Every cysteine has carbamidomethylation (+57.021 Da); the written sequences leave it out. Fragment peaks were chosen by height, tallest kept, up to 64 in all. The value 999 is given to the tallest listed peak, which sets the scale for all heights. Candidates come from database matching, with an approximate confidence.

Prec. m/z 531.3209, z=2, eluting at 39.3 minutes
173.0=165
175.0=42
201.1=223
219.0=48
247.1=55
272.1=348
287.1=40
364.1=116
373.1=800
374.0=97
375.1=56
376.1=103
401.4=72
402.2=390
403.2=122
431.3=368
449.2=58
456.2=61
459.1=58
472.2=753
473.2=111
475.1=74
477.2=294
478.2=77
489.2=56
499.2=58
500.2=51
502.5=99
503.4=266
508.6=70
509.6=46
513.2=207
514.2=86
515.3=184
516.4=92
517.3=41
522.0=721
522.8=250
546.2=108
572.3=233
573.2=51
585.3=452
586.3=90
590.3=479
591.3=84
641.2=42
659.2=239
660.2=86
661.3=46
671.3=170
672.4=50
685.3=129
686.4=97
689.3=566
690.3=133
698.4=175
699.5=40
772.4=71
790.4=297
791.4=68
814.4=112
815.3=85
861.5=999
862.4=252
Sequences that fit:
- TVYLLVTPR, confident, 99%
Elemental formula: C50H84N12O13; Monoisotopic mass: 1060.6281 Da; Precursor mass error: -0.8 ppm; Matched intensity: 71%; Observed mass: 1060.627 Da
Identified fragments:
173.0 → a2
175.0 → y1
201.1 → b2
272.1 → y2
364.1 → b3
373.1 → y3
374.0 → y3 iso1
431.3 → y7 2+
449.2 → a4
459.1 → b4-H2O
472.2 → y4
473.2 → y4 iso1
477.2 → b4
478.2 → b4 iso1
522.0 → p-H2O 2+
572.3 → b5-H2O
573.2 → b5-H2O iso1
585.3 → y5
586.3 → y5 iso1
590.3 → b5
591.3 → b5 iso1
671.3 → b6-H2O
672.4 → b6-H2O iso1
689.3 → b6
690.3 → b6 iso1
698.4 → y6
699.5 → y6 iso1
772.4 → b7-H2O
790.4 → b7
791.4 → b7 iso1
861.5 → y7
862.4 → y7 iso1

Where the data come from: Recorded for this sample: run type: standard; material: synthetic tryptic peptide pool. Instrument: Orbitrap Fusion ETD, CID. Fragment tolerance: 0.5 m/z. The peptides are synthetic standards.